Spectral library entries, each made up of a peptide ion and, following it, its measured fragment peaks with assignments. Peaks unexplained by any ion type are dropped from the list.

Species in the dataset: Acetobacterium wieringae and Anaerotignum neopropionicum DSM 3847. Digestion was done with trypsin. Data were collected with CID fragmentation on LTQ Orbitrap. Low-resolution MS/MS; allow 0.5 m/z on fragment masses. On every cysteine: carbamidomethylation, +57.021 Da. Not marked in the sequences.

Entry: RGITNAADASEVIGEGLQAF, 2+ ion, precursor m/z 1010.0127
347.17/8% (y3-H2O+), 517.32/7% (y5-H2O+), 684.36/22% (b7+), 721.36/18% (y7+), 799.43/29% (b8+), 834.34/29% (y8+), 870.47/33% (b9+), 871.29/17% (b9+ iso1),
891.87/7% (b18++), 927.72/100% (b19++), 1149.72/9% (y11+), 1168.53/12% (b12-NH3+), 1185.57/51% (b12+), 1186.60/40% (b12+ iso1), 1298.42/66% (b13+), 1299.29/29% (b13+ iso1),
1318.67/14% (y13-NH3+), 1654.77/22% (b17+), 1655.82/20% (b17+ iso1)
Match probability: 0.99

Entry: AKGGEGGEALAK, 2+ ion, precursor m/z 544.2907
183.14/2% (b2-NH3+), 200.20/9% (b2+), 218.06/3% (y2+), 402.36/5% (y4+), 443.31/5% (b5+), 500.37/3% (b6+), 509.09/20% (y11++), 535.46/12% (parent-H2O++),
588.46/2% (y6+), 645.47/17% (y7+), 646.53/3% (y7+ iso1), 686.39/5% (b8+), 757.13/47% (b9+), 758.09/4% (b9+ iso1), 774.54/3% (y8+), 831.41/16% (y9+),
832.37/1% (y9+ iso1), 870.30/9% (b10+), 888.46/100% (y10+), 889.55/13% (y10+ iso1), 941.49/13% (b11+), 942.41/3% (b11+ iso1)
Match probability: 0.99

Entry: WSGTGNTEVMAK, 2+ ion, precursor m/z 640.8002
218.14/4% (y2+), 246.25/2% (a2+), 274.21/7% (b2+), 349.29/9% (y3+), 414.20/2% (b4-H2O+), 432.31/2% (b4+), 448.37/6% (y4+), 504.31/3% (y10++),
577.39/5% (y5+), 586.27/3% (b6-NH3+), 632.07/100% (parent-H2O++), 687.43/3% (b7-NH3+), 792.39/4% (y7+), 815.39/3% (b8-H2O+), 831.42/2% (y8-H2O+), 914.49/4% (b9-H2O+),
950.54/8% (y9+), 1007.53/52% (y10+), 1063.51/2% (b10+), 1094.59/14% (y11+)
Match probability: 0.99

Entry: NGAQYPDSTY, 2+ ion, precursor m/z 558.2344
181.97/6% (y1+), 243.29/7% (b3+), 283.21/6% (y2+), 354.11/9% (b4-NH3+), 371.13/14% (b4+), 534.09/62% (b5+), 549.27/81% (parent-H2O++), 582.49/100% (y5+),
745.12/39% (y6+), 833.37/15% (b8+), 916.23/24% (b9-H2O+), 934.40/62% (b9+)
Match probability: 0.99

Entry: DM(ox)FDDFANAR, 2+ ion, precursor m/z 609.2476
246.04/17% (y2+ or b2-NH3+), 262.98/21% (b2+), 360.39/19% (y3+), 410.17/12% (b3+), 431.32/24% (y4+), 525.09/12% (b4+), 600.01/95% (parent-H2O++), 640.09/10% (b5+),
693.40/28% (y6+), 787.25/13% (b6+), 808.46/42% (y7+), 858.27/11% (b7+), 937.45/6% (y8-H2O+), 954.53/10% (b8-H2O+), 955.53/100% (y8+), 1043.28/8% (b9+)
Match probability: 0.99